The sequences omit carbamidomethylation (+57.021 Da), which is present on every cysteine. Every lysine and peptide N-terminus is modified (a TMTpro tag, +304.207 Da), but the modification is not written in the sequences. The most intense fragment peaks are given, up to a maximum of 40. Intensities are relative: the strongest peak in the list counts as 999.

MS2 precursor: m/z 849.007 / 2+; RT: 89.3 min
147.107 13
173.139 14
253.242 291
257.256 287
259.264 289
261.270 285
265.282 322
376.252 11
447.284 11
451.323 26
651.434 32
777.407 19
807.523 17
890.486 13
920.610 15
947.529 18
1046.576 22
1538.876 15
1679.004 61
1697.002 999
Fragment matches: {"451.323": "y1", "651.434": "y3", "807.523": "y5", "920.610": "y6", "376.252": "b1", "447.284": "b2", "777.407": "b6", "890.486": "b7", "1046.576": "b9", "1697.002": "p"}
Proposed peptide: AAGSGELGVTVK
ID confidence: good, 90%
Modifications: only the fixed ones
Explained intensity: 42%
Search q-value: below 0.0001
Neutral mass: 1695.999 Da

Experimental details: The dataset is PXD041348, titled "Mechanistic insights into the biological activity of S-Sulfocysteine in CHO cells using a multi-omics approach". Origin (species): Cricetulus griseus. Digestion enzyme: trypsin. Which instrument? timsTOF Pro.